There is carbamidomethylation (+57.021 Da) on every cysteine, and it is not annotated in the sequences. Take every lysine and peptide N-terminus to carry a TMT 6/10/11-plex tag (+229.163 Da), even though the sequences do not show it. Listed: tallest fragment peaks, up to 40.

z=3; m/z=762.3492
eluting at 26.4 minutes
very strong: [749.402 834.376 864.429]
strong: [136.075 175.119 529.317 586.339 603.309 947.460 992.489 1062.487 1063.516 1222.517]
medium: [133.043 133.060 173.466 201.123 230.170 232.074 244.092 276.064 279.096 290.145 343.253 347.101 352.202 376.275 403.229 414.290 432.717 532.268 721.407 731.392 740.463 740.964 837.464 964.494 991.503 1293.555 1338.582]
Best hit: IADGYDQACDIACAELDR, probability 99%
Calculated mass: 2284.0303 Da | Precursor error: -2.0 ppm | Cleavages seen: 16 of 17 | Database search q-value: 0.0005 | Protein's organism: Chaetomium thermophilum
Assignments: y7 at 834.38; b5 at 749.40; b6 at 864.43; b4 at 586.34; b7 at 992.49; y9 at 1062.49; b8 at 1063.52; y8 at 947.46; y10 at 1222.52; b3 at 529.32; immonium Y at 136.08; y1 at 175.12; y5 at 603.31; y4 at 532.27; int CD at 276.06; int DQ at 244.09; b10 at 1338.58; a5 at 721.41; y3 at 403.23; immonium C(cam) at 133.04; b2 at 414.29; b1 at 343.25; y11 at 1293.56; int ACD at 347.10; int AC at 232.07; cleaved tag at 230.17; b5-H2O at 731.39; y2 at 290.15; int YD at 279.10; a7 at 964.49

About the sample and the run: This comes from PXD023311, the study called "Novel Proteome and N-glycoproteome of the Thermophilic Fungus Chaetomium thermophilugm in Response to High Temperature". Sample from Thermochaetoides thermophila. The sample: strain: CGMCC 3.17990; material: mycelium; medium: CCM medium; time: 3 days growth; temperature: 30, 50 and 55 °C mixed in one TMT set; fraction: 2. Protease: trypsin. Spectra from Q Exactive Plus, fragmentation method HCD.